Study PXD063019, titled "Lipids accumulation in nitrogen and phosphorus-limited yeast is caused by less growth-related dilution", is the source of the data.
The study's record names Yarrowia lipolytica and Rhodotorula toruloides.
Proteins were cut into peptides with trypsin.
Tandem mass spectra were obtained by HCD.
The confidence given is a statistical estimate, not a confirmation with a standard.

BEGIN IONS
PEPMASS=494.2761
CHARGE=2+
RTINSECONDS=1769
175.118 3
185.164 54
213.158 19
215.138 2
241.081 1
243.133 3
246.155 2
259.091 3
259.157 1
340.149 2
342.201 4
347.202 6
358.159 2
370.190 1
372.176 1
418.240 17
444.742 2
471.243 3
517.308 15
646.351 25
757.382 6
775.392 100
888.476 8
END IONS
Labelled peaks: 175.12 (y1); 246.16 (y2); 347.20 (y3); 418.24 (y4); 517.31 (y5); 259.16 (y5 2+); 646.35 (y6); 775.39 (y7); 888.48 (y8); 444.74 (y8 2+); 213.16 (b2); 342.20 (b3); 471.24 (b4); 757.38 (y7-H2O); 185.16 (a2); 215.14 (IE-CO internal); 241.08 (EE-H2O internal); 243.13 (IE internal); 259.09 (EE internal); 340.15 (EEV-H2O internal); 358.16 (EEV internal); 372.18 (IEE internal)
Sequence: VIEEVATAR (confidence 0.99)
Chemical formula: C42H74N12O15
Monoisotopic mass: 986.5397 Da
Intensity explained: 100%